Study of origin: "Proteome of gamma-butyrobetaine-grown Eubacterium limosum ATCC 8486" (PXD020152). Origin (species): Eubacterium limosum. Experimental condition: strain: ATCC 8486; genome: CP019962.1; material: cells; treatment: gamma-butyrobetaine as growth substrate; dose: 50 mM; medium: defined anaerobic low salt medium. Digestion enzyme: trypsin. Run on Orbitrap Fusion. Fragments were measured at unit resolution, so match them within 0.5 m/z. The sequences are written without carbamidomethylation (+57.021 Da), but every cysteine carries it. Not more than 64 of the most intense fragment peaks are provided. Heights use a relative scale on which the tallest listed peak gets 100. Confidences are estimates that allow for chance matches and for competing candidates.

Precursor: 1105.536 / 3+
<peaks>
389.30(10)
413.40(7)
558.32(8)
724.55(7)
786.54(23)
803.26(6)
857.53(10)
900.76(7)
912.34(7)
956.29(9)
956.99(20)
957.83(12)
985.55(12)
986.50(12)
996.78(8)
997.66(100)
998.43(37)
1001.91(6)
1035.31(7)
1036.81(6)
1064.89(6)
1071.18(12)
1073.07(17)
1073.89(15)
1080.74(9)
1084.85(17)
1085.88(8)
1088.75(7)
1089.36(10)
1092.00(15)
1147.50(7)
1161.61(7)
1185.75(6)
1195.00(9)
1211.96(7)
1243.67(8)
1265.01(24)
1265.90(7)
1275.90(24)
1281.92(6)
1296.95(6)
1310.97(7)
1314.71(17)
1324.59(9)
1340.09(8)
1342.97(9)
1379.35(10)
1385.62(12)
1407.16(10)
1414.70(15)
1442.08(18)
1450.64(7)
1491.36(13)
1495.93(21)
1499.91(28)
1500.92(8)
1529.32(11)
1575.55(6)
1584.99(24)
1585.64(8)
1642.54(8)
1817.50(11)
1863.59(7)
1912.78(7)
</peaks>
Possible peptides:
  CEVTFSYNSQNAQEGTIAESIQADLAAVGIK (probable)
Modifications: only the fixed ones
Bonds covered: 12 of 30
Measured neutral mass: 3313.586 Da
Order not shown by the fragments: C1-V3, T4-F5, S6-I17, S20-I21, D24-L25, A27-V28, G29-I30
Annotated peaks: b3 389.30, y6 558.32, y8 786.54, y9 857.53, y10 985.55, y11-H2O 1080.74, y12 1185.75, b23++ 1265.01, y13 1314.71, y26++ 1340.09, b25++ 1379.35, y14 1385.62, b26++ 1414.70, b28++ 1499.91, b30++ 1584.99, b17-NH3 1912.78